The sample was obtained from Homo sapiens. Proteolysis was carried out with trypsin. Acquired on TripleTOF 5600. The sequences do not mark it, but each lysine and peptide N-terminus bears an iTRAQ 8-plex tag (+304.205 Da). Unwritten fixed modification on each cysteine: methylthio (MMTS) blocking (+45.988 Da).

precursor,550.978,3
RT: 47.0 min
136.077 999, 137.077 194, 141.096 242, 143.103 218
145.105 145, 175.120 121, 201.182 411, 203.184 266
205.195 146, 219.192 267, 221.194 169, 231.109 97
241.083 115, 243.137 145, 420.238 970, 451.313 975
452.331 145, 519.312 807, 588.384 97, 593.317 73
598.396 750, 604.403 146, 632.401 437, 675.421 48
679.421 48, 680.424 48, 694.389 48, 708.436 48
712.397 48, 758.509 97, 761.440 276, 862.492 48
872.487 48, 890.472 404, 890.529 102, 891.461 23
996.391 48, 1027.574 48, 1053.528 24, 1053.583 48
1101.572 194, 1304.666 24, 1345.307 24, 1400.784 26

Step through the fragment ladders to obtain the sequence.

Precursor m/z = 550.978, charge = 3+, neutral mass = 1649.912 Da.

b series, read from the N-terminus, starting from a proton (1.007):
b1 420.238: +419.231 = D with the terminal +304.21
b2 519.312: +99.074 = V
b3 632.401: +113.089 = L/I
b4 761.440: +129.039 = E
b5 890.472: +129.032 = E
b6 1053.528: +163.056 = Y
Last b ion to whole peptide (MH+, less water): 579.38 = maybe F + K(+304.21); order not shown

The steps fix DVLEEY<gap 579.38>, where a mass stands for residues that they leave open. Any L could be I.

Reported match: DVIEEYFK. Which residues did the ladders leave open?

579.38 = FK[iTRAQ8plex] (calculated 579.369)
Peptide mass: 1649.913 Da (calculated).

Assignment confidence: near certain, 99%
Fragment ions:
Y immonium	136.08
b1	420.24
y1	451.31
b2	519.31
y2	598.40
a3	604.40
b3	632.40
b4	761.44
y4-H2O	872.49
b5	890.47
b6	1053.53